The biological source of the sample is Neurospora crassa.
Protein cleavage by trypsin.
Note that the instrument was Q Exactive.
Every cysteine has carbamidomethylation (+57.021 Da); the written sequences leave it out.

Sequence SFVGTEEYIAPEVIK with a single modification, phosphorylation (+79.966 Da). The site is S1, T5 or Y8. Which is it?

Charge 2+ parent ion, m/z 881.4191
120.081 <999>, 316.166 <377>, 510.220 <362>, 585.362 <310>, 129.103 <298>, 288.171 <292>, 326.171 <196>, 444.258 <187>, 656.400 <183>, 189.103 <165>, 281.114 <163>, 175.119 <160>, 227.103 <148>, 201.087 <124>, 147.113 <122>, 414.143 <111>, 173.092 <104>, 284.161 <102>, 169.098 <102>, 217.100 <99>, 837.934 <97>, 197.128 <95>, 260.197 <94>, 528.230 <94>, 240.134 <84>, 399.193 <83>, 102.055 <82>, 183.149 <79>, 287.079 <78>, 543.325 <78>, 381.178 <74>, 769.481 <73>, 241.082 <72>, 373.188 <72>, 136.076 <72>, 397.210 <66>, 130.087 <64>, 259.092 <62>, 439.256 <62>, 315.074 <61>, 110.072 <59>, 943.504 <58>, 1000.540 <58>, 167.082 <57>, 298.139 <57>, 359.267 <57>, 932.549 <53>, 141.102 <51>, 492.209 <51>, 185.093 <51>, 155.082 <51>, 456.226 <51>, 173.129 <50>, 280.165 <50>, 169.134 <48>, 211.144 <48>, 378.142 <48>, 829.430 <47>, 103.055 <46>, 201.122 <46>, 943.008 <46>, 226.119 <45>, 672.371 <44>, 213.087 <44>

The peptide is S[Phospho]FVGTEEYIAPEVIK; the site is S1. The fragment evidence, b2 at 315.074 and b3 at 414.143, agrees with S1 but not with T5. What is seen for b2 at 315.074, b3 at 414.143 and y8 at 932.549 fits S1 and does not fit Y8.

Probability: 99%
Peak identities: 120.08 (F immonium), 316.17 (b3-98), 585.36 (y5), 129.10 (y1-18), 326.17 (internal PEV), 656.40 (y6), 147.11 (y1), 414.14 (b3), 217.10 (b2-98), 260.20 (y2), 102.06 (E immonium), 287.08 (a2), 769.48 (y7), 373.19 (b4-98), 136.08 (Y immonium), 397.21 (internal APEV), 130.09 (y1-17), 439.26 (internal PEVI), 315.07 (b2), 298.14 (internal APE), 359.27 (y3), 932.55 (y8)